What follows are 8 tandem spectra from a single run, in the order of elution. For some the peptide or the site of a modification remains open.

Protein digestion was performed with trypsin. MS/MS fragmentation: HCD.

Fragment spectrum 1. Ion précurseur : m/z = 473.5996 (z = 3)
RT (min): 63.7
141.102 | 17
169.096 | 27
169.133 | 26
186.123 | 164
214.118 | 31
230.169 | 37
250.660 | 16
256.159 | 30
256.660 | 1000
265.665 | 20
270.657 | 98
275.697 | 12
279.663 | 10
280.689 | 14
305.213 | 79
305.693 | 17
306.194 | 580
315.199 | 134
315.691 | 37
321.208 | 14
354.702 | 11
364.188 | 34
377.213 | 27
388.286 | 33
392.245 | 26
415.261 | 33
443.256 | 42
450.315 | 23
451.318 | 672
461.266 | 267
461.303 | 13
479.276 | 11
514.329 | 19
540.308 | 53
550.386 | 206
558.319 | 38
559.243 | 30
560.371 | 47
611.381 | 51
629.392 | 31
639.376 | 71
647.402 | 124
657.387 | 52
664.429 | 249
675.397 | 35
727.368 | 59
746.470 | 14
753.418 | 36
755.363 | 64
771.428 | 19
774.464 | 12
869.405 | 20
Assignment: (+304.21)-SS(+79.97)PVNVK(+304.21) (98%)
Explained intensity: 40% | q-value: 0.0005
Peak assignments: y1 +K(+304.21) 451.32, y2 +V 550.39, y2++ 275.70, y3 +N 664.43, b1 +(+304.21)-S 392.25, b2 +S(+79.97) 559.24, b4 +PV 755.36, b5 +N 869.41, y3-NH3 647.40, y4-NH3 746.47, b2-H3PO4 461.27, b3-H3PO4 558.32, b4-H3PO4 657.39, b5-H3PO4 771.43, a4 727.37, intact tag 305.21

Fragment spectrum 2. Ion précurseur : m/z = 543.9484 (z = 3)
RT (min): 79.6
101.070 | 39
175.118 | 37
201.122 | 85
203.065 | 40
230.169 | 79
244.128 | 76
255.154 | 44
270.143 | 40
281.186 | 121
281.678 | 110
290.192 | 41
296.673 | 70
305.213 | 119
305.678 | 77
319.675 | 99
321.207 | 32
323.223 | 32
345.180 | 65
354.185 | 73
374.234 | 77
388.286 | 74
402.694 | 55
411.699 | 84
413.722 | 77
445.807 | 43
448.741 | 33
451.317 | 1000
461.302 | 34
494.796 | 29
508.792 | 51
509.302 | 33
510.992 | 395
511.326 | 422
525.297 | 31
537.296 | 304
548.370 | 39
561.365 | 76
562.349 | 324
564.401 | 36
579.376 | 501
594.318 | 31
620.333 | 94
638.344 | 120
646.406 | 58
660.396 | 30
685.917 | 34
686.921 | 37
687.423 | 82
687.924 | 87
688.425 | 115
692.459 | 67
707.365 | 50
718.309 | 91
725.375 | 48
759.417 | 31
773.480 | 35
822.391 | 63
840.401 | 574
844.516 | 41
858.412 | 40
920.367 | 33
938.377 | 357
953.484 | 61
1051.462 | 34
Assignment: (+304.21)-S(+79.97)YTSDLQK(+304.21) (40%)
Peak assignments: y1 +K(+304.21) 451.32, y2 +Q 579.38, y2++ 290.19, y3 +L 692.46, b5 938.38, b6 +L 1051.46, y2-H2O 561.37, y2-NH3 562.35, y2-NH3++ 281.68, b2-H3PO4 537.30, b3-H3PO4 638.34, b3-H2O 718.31, b4-H3PO4 725.38, b5-H3PO4 840.40, b5-H2O 920.37, b6-H3PO4 953.48, int. SD 203.07, imm Q 101.07, intact tag 305.21

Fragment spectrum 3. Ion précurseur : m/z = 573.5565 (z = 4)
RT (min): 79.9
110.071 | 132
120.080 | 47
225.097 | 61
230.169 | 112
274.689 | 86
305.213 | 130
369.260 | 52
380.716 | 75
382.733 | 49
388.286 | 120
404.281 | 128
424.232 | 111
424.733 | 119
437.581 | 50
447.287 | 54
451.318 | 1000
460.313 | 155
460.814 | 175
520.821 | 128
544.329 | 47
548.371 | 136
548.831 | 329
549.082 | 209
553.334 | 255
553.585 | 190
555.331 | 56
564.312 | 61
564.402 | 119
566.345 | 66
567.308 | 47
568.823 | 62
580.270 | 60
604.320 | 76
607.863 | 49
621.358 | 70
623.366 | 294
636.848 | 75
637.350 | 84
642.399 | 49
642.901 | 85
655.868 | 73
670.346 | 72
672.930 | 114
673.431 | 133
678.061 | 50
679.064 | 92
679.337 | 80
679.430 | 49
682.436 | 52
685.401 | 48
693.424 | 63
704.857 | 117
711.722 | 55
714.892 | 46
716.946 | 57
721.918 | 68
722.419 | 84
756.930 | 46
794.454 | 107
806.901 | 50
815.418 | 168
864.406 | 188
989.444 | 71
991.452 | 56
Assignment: (+304.21)-K(+304.21)SS(+79.97)FSNSADDIK(+304.21) (70%) / (+304.21)-K(+304.21)S(+79.97)SFSNSADDIK(+304.21) (30%)
Peak assignments (best match): y1 +K(+304.21) 451.32, y2 +I 564.40, y3 +D 679.43, y4 +D 794.45, b1++ +(+304.21)-K(+304.21) 369.26, b6++ 670.35, b9++ +SAD 806.90, b10++ +D 864.41, y5-NH3++ 424.73, b3-H3PO4++ 447.29, b4-H3PO4++ 520.82, b5-H2O++ 604.32, b6-H3PO4++ 621.36, b7-H2O++ 704.86, b10-H3PO4++ 815.42, imm F 120.08, intact tag 305.21

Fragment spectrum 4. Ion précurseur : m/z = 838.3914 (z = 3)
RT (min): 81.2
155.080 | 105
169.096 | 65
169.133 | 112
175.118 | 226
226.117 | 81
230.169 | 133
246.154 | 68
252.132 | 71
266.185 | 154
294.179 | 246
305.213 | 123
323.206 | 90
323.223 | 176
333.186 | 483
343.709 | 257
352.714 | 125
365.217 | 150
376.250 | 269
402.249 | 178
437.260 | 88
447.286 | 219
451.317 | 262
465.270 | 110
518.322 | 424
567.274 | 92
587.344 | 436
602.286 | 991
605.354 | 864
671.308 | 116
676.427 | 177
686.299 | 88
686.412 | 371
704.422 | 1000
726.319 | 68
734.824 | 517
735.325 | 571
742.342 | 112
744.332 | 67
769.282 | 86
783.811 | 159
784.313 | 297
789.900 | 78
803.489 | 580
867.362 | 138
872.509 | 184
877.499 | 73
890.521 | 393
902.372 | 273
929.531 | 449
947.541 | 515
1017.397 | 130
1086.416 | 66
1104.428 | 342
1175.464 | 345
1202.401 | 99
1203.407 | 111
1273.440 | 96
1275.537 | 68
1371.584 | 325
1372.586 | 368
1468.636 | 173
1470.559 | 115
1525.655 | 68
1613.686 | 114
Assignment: (+304.21)-AAASVVSGPPVASDC(+57.02)AS(+79.97)PGDSAR (99%)
Explained intensity: 83% | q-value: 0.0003
Peak assignments: y1 +R 175.12, y2 +A 246.15, y3 +S 333.19, y6 +PGD 602.29, y7 +S(+79.97) 769.28, y11 1202.40, y12 +A 1273.44, y15++ +PPV 783.81, b1 +(+304.21)-A 376.25, b2 +A 447.29, b3 +A 518.32, b4 +S 605.35, b5 +V 704.42, b6 +V 803.49, b7 +S 890.52, b8 +G 947.54, y7-H3PO4 671.31, y8-H3PO4 742.34, y9-H3PO4 902.37, y10-H3PO4 1017.40, y11-H3PO4 1104.43, y12-H3PO4 1175.46, y14-H3PO4 1371.58, y14-H3PO4++ 686.30, y15-H3PO4 1468.64, y15-H3PO4++ 734.82, y16-H3PO4 1525.66, b4-H2O 587.34, b5-H2O 686.41, b7-H2O 872.51, b8-H2O 929.53, a5 676.43, int. GP 155.08, int. GPP 252.13, int. PPV 294.18, int. PPVA 365.22, int. PPVASD 567.27, intact tag 305.21, y15-H3PO4++ iso1 735.33, y15++ iso1 784.31, y11 iso1 1203.41, y14-H3PO4 iso1 1372.59

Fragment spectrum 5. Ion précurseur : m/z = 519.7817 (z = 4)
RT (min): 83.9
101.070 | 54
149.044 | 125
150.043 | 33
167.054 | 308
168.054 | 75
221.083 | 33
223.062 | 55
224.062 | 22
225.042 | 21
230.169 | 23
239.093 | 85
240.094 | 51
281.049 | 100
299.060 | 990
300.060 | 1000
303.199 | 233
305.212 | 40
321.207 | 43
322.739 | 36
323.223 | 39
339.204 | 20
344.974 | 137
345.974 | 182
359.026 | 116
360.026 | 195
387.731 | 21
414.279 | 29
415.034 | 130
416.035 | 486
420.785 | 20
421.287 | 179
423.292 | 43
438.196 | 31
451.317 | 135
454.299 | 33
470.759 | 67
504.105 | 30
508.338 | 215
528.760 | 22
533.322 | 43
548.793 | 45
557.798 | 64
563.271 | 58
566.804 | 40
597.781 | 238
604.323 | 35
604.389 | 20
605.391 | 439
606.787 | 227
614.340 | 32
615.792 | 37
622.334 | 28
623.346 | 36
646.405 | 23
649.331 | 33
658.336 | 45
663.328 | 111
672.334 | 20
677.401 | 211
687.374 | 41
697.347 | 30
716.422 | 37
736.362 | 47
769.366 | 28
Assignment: (+304.21)-RFS(+79.97)PPSSSLQPGK(+304.21) (95%)
Explained intensity: 28% | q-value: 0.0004
Peak assignments: y1 +K(+304.21) 451.32, y2 +G 508.34, y3 +P 605.39, y3++ 303.20, b6++ 528.76, b8++ +SS 615.79, b9++ +L 672.33, b10++ +Q 736.36, y4-NH3 716.42, b3-H3PO4 677.40, b3-H3PO4++ 339.20, b4-H3PO4++ 387.73, b7-H2O++ 563.27, b8-H3PO4++ 566.80, b8-H2O++ 606.79, b9-H3PO4++ 623.35, b9-H2O++ 663.33, b10-H3PO4++ 687.37, imm Q 101.07, intact tag 305.21

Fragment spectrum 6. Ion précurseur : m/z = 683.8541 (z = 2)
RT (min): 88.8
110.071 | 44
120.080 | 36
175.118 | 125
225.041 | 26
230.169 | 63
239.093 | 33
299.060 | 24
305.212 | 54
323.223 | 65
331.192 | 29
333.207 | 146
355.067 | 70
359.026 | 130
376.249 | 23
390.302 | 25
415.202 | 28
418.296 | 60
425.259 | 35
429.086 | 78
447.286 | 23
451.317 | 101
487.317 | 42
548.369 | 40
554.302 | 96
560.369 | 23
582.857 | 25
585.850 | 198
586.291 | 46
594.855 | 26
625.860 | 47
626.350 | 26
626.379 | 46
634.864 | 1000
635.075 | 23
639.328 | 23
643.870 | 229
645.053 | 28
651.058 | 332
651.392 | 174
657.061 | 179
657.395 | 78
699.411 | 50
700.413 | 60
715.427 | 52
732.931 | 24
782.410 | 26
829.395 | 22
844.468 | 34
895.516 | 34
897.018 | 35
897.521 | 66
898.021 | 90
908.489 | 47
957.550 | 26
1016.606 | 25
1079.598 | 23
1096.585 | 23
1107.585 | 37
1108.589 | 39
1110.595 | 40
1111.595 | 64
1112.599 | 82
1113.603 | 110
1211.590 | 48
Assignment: (+304.21)-LS(+79.97)LDELHR (90%)
Explained intensity: 33% | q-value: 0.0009
Peak assignments: y1 +R 175.12, y3 +LH 425.26, y4 +E 554.30, y6 +LD 782.41, b1 +(+304.21)-L 418.30, b2-H3PO4 487.32, b4-H3PO4 715.43, b5-H3PO4 844.47, b6-H3PO4 957.55, a1 390.30, precursor-H3PO4++ 634.86, imm H 110.07, intact tag 305.21

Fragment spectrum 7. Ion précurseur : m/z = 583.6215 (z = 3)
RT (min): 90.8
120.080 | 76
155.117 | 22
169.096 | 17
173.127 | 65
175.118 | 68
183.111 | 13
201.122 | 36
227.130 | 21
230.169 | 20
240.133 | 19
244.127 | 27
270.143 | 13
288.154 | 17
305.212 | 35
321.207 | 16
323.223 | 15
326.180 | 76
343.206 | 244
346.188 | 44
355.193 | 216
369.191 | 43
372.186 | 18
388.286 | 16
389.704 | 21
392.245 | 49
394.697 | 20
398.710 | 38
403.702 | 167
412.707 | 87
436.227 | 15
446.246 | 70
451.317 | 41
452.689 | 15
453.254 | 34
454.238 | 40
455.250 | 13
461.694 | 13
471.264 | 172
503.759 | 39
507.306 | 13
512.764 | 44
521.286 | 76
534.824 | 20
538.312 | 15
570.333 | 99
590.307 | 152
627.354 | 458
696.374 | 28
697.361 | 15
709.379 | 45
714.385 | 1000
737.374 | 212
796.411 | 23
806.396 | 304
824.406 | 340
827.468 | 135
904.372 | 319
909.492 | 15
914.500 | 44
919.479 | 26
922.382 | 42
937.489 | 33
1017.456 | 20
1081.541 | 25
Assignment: (+304.21)-SES(+79.97)FSISGVQPAR (99%)
Explained intensity: 73% | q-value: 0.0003
Peak assignments: y1 +R 175.12, y3 +PA 343.21, y4 +Q 471.26, y5 +V 570.33, y6 +G 627.35, y7 +S 714.39, y8 +I 827.47, y9 +S 914.50, b1 +(+304.21)-S 392.25, b2 +E 521.29, b5 +S(+79.97)FS 922.38, y3-NH3 326.18, y4-H2O 453.25, y4-NH3 454.24, y7-H2O 696.37, y7-NH3 697.36, b3-H3PO4 590.31, b4-H3PO4 737.37, b5-H3PO4 824.41, b5-H2O 904.37, b6-H3PO4 937.49, b6-H2O 1017.46, b8-H3PO4 1081.54, int. PA 169.10, int. SI-CO 173.13, int. SI-H2O 183.11, int. SI 201.12, int. SGV 244.13, int. SIS-H2O 270.14, int. SIS 288.15, int. SGVQ 372.19, imm F 120.08, intact tag 305.21

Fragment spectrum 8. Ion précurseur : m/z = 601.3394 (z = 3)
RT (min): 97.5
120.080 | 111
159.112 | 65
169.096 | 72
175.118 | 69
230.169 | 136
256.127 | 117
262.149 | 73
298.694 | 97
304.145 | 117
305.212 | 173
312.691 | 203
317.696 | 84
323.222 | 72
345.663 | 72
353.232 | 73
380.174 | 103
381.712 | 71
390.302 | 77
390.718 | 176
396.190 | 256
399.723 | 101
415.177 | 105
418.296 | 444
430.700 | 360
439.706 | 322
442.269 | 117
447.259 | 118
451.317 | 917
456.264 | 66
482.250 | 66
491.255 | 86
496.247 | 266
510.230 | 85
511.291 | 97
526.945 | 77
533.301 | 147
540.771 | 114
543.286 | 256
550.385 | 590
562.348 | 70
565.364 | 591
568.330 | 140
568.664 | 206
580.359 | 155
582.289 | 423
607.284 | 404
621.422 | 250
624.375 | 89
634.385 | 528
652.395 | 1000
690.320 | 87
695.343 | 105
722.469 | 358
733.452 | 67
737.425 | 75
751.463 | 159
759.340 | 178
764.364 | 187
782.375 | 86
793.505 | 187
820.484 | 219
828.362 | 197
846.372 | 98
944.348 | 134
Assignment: (+304.21)-HS(+79.97)LSSLATAVK(+304.21) (90%)
Explained intensity: 36% | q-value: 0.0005
Peak assignments: y1 +K(+304.21) 451.32, y2 +V 550.39, y3 +A 621.42, y4 +T 722.47, y5 +A 793.51, b1 +(+304.21)-H 442.27, b7++ 540.77, b2-H3PO4 511.29, b3-H3PO4 624.38, b3-H3PO4++ 312.69, b4-H2O++ 396.19, b5-H3PO4++ 399.72, b5-H2O++ 439.71, b6-H3PO4++ 456.26, b6-H2O++ 496.25, b8-H2O++ 582.29, intact tag 305.21